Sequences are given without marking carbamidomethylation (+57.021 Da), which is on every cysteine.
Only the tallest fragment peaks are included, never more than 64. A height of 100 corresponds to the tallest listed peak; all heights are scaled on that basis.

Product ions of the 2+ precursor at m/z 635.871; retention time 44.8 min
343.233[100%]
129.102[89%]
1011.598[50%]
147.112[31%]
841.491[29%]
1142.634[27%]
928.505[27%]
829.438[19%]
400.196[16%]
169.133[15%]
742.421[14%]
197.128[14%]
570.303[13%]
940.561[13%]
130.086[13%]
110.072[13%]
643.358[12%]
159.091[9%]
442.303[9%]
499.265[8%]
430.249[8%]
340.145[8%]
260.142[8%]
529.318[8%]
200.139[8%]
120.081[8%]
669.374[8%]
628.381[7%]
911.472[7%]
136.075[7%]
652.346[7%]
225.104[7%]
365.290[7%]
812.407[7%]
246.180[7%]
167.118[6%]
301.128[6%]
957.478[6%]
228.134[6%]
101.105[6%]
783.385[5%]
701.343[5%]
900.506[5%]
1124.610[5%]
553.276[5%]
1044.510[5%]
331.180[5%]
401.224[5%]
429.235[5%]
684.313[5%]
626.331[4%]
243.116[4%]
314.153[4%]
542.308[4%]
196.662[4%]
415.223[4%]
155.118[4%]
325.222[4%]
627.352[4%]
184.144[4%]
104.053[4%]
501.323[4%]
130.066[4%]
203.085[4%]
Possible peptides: {"KMAVVNWVPVK": 0.99}
Elemental formula: C60H99N15O13S
Calculated mass: 1269.7267 Da
Cleavages seen: 10 of 10
From protein: Ubiquitin carboxyl-terminal hydrolase (SMACR_09023, A0A8S8ZXH7)
Taxon: Sordaria macrospora
Assigned peaks:
147.112	y1
246.180	y2
343.233	y3
442.303	y4
628.381	y5
742.421	y6
841.491	y7
940.561	y8
1011.598	y9
1142.634	y10
260.142	b2
331.180	b3
430.249	b4
529.318	b5
643.358	b6
829.438	b7
415.223	b7^2
928.505	b8
129.102	y1-H2O
130.086	y1-NH3
325.222	y3-H2O
243.116	b2-NH3
314.153	b3-NH3
626.331	b6-NH3
812.407	b7-NH3
911.472	b8-NH3
501.323	a5
900.506	a8
627.352	parent-NH3^2
169.133	int. VP-CO
197.128	int. VP
203.085	int. MA
301.128	int. NW
400.196	int. VNW
401.224	int. MAVV
499.265	int. VVNW
104.053	imm(M)
159.091	imm(W)

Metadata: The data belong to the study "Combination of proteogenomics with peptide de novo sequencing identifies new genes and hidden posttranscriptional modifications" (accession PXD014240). Derived from Sordaria macrospora. Conditions of this sample: strain: R19027 (wild type); genotype: wild type; genome: PRJNA391581; material: mycelium; time: 7 days; medium: BMM liquid medium; method: trypsin digestion, pH 8. The peptides come from proteins digested with trypsin.